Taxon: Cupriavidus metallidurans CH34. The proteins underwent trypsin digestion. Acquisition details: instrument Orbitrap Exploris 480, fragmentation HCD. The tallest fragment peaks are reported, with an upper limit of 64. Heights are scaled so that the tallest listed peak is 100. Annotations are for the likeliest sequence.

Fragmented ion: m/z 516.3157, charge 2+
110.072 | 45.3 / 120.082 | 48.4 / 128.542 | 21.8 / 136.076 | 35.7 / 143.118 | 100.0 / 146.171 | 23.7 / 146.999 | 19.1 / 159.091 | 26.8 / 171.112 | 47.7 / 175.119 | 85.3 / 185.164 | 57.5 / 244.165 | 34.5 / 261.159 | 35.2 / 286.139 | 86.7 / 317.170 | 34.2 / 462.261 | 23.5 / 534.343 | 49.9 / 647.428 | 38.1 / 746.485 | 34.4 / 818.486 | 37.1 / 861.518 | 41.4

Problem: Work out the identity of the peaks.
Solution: imm F at 120.082; a2 at 143.118; b2 at 171.112; y1 at 175.119; int LF at 261.159; b3 at 286.139; y4 at 534.343; y5 at 647.428; y6 at 746.485; y7 at 861.518

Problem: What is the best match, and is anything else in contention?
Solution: GLDVLFIVR (almost certain, 99%)